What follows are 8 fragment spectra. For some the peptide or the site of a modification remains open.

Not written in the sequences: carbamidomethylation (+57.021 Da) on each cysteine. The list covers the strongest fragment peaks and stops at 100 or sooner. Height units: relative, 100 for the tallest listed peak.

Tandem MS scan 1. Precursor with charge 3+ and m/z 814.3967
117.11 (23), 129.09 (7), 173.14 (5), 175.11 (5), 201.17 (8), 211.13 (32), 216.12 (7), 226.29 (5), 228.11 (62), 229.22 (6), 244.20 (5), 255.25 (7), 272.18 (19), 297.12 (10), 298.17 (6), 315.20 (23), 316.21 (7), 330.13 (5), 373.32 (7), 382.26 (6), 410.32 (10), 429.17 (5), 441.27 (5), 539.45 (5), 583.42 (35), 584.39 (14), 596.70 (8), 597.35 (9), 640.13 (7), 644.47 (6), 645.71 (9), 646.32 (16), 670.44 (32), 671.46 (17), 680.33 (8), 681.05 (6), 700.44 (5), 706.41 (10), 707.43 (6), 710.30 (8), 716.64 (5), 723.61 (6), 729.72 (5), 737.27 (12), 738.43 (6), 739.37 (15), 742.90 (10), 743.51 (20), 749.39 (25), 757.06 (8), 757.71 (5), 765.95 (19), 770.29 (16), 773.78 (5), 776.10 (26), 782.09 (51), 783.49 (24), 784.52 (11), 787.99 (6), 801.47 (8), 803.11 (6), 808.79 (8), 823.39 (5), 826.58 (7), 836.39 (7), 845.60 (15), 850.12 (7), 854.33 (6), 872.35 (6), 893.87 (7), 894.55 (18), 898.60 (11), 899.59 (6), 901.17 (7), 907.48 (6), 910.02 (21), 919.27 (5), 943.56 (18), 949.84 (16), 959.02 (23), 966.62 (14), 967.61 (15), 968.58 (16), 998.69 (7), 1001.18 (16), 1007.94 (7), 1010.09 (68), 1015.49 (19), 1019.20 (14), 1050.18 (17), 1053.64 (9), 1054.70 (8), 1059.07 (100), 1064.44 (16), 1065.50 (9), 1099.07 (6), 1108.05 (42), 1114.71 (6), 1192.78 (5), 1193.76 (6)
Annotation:
175.11  y1
272.18  y2
373.32  y3
583.42  y5
670.44  y6
783.49  y7
898.60  y8
1065.50  y9
1193.76  y10
646.32  y11++
850.12  y14++
1064.44  y18++
228.11  b2
315.20  b3
743.51  b7
1192.78  y11-H3PO4
211.13  b2-NH3
297.12  b3-H2O
410.32  b4-H2O
966.62  b9-H2O
1053.64  b10-H3PO4
640.13  b12-H3PO4++
723.61  b13-H3PO4++
597.35  y10++ or b6-NH3
967.61  y9-H3PO4 or b9-NH3
782.09  prec-H3PO4+++
584.39  y5 M+1
671.46  y6 M+1
784.52  y7 M+1
899.59  y8 M+1
Rank 1: VQSLEGEKLS(ph)PKS(ph)DISPLTPR
ID confidence: high, 98%
Alternatives: none close

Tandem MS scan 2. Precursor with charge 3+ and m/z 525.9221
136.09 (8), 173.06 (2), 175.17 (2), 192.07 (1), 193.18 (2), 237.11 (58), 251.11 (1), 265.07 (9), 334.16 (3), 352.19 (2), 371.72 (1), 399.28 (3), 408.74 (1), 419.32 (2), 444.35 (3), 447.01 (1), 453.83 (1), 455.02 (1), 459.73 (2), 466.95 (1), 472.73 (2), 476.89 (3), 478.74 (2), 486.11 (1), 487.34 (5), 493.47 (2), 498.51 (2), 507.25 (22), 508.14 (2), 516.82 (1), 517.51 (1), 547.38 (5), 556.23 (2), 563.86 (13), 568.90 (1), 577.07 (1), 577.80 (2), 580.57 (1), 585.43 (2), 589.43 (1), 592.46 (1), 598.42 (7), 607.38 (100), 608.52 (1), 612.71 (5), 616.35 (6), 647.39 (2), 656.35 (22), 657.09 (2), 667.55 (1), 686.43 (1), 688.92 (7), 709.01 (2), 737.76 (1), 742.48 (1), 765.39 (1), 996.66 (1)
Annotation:
556.23  y10++
612.71  y11++
656.35  y12++
265.07  b2
352.19  b3
173.06  y3-H3PO4++
507.25  y10-H3PO4++
547.38  y10-H2O++
563.86  y11-H3PO4++
607.38  y12-H3PO4++
688.92  y13-H3PO4++
459.73  y13-H3PO4+++
334.16  b3-H2O
237.11  a2
136.09  imm(Y)
Rank 1: TYSLGSALRPSTS(ph)R
ID confidence: low, 55%
Alternatives: TYSLGSALRPST(ph)SR [very low, 35%]; TYSLGS(ph)ALRPSTSR [very low, 5%]

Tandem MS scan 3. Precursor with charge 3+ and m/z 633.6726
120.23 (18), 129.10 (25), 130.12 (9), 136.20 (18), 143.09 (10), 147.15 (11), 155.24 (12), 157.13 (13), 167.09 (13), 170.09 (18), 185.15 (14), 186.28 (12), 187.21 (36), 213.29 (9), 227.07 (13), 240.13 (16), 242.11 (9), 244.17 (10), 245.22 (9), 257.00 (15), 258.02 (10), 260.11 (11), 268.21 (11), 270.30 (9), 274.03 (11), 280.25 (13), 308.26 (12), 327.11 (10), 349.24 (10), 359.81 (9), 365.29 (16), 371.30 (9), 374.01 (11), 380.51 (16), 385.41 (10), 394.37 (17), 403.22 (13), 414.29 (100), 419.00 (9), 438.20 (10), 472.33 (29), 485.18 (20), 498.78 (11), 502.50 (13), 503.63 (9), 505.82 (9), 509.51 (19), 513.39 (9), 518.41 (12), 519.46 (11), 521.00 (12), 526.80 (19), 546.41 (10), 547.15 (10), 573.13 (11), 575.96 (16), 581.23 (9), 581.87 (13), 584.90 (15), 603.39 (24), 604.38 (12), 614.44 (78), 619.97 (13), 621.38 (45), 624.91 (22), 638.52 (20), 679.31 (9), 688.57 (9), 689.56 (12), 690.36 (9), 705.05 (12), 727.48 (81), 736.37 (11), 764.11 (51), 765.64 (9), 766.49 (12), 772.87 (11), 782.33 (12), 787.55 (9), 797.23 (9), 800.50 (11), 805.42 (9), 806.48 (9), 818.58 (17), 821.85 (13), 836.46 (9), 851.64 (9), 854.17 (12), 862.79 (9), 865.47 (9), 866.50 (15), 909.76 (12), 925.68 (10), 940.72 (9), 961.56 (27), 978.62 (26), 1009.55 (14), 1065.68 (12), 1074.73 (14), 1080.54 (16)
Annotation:
147.15  y1
260.11  y2
414.29  y4
614.44  y6
727.48  y7
257.00  b2
621.38  b6
805.42  b8
603.39  b6-H2O
604.38  b6-H2O M+1
Rank 1: QQPPLGPSS(ph)SLLSLPGLK
ID confidence: low, 55%
Alternatives: QQPPLGPSSS(ph)LLSLPGLK [low, 40%]; QQPPLGPS(ph)SSLLSLPGLK [very low, 5%]

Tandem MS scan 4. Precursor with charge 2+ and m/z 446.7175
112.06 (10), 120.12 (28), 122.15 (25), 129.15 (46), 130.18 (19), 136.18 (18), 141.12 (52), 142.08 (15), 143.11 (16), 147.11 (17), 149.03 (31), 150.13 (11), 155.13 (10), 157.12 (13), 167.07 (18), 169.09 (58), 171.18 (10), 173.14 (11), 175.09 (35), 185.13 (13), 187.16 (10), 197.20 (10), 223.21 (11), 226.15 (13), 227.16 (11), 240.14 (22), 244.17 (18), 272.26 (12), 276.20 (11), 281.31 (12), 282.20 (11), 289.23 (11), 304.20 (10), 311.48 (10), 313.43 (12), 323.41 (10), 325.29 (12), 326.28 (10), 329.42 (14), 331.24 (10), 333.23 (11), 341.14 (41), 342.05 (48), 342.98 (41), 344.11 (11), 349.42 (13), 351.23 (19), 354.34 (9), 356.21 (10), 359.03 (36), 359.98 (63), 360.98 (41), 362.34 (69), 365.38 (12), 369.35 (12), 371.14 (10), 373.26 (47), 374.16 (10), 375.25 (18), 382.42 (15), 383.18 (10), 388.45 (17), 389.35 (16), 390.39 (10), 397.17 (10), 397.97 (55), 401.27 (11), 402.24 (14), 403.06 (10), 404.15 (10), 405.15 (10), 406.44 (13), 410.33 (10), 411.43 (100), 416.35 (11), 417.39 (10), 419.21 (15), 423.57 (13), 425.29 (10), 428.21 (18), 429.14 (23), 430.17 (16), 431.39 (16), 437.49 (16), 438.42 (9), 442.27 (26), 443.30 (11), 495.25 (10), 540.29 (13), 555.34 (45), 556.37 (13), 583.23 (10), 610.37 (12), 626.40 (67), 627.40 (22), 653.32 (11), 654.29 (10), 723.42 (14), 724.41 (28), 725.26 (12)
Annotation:
175.09  y1
276.20  y2
375.25  y3
653.32  y5
724.41  y6
411.43  y7++
169.09  b2
240.14  b3
555.34  y5-H3PO4
626.40  y6-H3PO4
723.42  y7-H3PO4
141.12  a2
397.97  prec-H3PO4++
556.37  y5-H3PO4 M+1
627.40  y6-H3PO4 M+1
725.26  y6 M+1
Rank 1: APAT(ph)PVTR
ID confidence: fairly high, 90%
Alternatives: APATPVT(ph)R [very low, 5%]

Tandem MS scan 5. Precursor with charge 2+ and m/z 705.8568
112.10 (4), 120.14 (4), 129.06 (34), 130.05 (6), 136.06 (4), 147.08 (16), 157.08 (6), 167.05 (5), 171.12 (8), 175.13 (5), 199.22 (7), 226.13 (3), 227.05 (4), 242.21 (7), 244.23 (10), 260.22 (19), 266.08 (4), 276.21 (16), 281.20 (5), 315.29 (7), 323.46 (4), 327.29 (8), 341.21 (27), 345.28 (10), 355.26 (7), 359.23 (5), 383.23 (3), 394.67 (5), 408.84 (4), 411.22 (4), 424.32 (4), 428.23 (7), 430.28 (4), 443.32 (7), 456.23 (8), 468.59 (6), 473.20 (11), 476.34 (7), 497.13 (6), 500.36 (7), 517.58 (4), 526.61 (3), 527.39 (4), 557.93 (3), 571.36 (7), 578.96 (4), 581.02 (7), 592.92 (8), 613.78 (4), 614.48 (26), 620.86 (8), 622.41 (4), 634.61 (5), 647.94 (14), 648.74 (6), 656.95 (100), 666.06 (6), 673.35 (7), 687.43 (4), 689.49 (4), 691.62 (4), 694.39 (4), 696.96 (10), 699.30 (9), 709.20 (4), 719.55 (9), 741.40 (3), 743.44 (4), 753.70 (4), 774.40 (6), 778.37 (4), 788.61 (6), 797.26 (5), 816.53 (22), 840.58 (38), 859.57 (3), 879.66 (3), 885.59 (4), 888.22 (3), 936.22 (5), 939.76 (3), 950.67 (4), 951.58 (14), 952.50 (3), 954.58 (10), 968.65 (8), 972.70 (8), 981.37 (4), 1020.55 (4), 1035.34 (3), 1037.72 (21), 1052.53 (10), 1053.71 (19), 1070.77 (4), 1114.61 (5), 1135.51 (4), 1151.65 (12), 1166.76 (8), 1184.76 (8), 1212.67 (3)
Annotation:
147.08  y1
260.22  y2
614.48  y6
743.44  y7
840.58  y8
968.65  y9
276.21  b2
443.32  b3
571.36  b4
1052.53  b9
1151.65  b10
129.06  y1-H2O
500.36  y5-NH3
950.67  y9-H2O
951.58  y9-NH3
1037.72  y10-H3PO4
1184.76  y11-H3PO4
592.92  y11-H3PO4++
345.28  b3-H3PO4
473.20  b4-H3PO4
699.30  b6-H3PO4
954.58  b9-H3PO4
1053.71  b10-H3PO4
1166.76  b11-H3PO4
656.95  prec-H3PO4++
696.96  prec-H2O++
120.14  imm(F)
952.50  y9-NH3 M+1
Rank 1: KFS(ph)QPEPSAVLK
ID confidence: high, 99%
Alternatives: none close

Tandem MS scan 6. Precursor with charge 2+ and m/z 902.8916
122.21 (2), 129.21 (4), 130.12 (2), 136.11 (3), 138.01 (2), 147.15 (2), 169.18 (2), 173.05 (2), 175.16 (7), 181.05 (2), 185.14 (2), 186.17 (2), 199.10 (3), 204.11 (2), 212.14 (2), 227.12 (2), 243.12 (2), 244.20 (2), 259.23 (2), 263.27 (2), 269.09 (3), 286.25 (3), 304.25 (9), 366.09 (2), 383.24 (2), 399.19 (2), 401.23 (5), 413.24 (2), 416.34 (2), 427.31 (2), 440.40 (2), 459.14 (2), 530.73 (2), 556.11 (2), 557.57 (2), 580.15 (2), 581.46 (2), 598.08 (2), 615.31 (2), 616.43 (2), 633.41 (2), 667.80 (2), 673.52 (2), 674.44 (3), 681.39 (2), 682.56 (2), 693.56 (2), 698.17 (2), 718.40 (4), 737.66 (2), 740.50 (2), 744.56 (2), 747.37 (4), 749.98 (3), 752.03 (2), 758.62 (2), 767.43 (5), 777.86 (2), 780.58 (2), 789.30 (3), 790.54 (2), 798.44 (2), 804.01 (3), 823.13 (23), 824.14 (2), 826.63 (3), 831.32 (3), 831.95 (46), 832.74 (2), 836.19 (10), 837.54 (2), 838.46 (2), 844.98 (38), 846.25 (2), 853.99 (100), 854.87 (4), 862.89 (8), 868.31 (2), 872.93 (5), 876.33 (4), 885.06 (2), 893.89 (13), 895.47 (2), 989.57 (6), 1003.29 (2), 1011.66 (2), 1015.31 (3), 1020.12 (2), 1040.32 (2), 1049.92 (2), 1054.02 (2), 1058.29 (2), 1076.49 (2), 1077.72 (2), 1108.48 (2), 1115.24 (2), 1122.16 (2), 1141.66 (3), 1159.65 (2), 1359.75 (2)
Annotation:
175.16  y1
304.25  y2
633.41  y5
747.37  y6
876.33  y7
989.57  y8
838.46  y13++
401.23  b3
615.31  y5-H2O
1159.65  y10-H3PO4
269.09  b2-NH3
718.40  b6-H3PO4
831.32  b7-H3PO4
853.99  prec-H3PO4++
893.89  prec-H2O++
Rank 1: ERDFT(ph)SLENTVEER
ID confidence: low, 60%
Alternatives: ERDFTS(ph)LENTVEER [low, 40%]

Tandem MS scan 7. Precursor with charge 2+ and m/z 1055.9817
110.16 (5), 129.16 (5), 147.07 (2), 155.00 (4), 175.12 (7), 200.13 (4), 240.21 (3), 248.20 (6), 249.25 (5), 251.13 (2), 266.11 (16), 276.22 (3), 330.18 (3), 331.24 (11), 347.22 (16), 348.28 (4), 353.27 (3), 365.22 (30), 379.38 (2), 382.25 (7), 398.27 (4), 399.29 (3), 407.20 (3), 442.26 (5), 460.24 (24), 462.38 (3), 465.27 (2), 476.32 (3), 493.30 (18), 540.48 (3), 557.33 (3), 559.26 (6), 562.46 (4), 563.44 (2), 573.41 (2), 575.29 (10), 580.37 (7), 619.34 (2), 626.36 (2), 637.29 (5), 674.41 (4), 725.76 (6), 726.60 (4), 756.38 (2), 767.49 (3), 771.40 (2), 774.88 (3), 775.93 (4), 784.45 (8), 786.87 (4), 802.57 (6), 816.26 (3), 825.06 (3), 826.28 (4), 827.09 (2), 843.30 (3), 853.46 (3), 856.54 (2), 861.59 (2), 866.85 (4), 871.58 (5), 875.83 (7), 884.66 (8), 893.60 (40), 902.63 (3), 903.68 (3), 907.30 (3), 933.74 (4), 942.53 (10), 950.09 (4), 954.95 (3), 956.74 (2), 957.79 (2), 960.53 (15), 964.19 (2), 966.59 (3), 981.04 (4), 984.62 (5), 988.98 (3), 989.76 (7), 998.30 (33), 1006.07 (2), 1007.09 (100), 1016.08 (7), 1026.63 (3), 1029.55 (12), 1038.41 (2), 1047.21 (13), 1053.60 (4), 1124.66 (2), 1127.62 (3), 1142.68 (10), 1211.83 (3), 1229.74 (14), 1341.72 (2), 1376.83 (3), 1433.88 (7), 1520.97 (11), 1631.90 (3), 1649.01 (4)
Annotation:
175.12  y1
331.24  y3
460.24  y4
575.29  y5
674.41  y6
802.57  y7
960.53  y9
1127.62  y10
365.22  b3
493.30  b4
580.37  b5
637.29  b6
871.58  b8
984.62  b9
442.26  y4-H2O
557.33  y5-H2O
1029.55  y10-H3PO4
1142.68  y11-H3PO4
1229.74  y12-H3PO4
1376.83  y13-H3PO4
893.60  y17-H3PO4++
347.22  b3-H2O
476.32  b4-NH3
619.34  b6-H2O
767.49  b7-NH3
853.46  b8-H2O
966.59  b9-H2O
1053.60  b10-H3PO4
200.13  a2
465.27  a4
756.38  a7
942.53  y9-H2O or y17++
1007.09  prec-H3PO4++
1047.21  prec-H2O++
110.16  imm(H)
Rank 1: NLHQSGFSLS(ph)GTQVDEGVR
ID confidence: high, 98%
Alternatives: none close

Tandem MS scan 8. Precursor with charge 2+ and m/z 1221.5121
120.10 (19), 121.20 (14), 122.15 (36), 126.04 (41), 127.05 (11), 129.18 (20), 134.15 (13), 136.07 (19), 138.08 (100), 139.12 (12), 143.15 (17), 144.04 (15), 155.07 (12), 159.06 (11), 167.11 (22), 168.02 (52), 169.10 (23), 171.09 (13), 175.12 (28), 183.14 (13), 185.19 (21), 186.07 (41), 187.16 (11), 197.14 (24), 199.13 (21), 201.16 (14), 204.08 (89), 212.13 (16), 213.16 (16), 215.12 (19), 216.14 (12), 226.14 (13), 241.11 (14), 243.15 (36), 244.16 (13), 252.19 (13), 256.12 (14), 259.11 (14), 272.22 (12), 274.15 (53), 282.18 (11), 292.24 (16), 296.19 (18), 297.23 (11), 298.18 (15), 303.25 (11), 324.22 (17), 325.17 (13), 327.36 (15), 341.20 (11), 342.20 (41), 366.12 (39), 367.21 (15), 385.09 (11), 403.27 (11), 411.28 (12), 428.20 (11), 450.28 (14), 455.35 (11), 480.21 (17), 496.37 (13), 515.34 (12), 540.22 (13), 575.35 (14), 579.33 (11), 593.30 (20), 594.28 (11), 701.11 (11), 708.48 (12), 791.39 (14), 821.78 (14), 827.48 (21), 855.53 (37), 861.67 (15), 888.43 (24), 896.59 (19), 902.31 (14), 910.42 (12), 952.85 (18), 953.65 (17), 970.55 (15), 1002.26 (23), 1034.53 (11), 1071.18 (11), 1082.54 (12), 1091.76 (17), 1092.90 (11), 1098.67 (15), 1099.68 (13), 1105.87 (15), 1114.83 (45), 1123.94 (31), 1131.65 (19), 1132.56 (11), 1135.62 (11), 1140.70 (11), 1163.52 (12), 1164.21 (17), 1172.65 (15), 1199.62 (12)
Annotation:
175.12  y1
303.25  y2
450.28  y3
579.33  y4
708.48  y5
855.53  y6
970.55  y7
1098.67  y8
1199.62  y9
243.15  b2
342.20  b3
455.35  b4
324.22  b3-H2O
215.12  a2
1172.65  prec-H3PO4++
120.10  imm(F)
1099.68  y8 M+1
Rank 1: ELVLS(ph)S(ph)PEDLTQDFEEM(ox)KR
ID confidence: fairly high, 95%
Alternatives: none close

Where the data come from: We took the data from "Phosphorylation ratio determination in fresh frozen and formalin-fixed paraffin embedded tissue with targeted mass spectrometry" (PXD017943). Source species: Homo sapiens. Spectra were acquired on Orbitrap Fusion Lumos. MS2 resolution: low (0.5 m/z tolerance).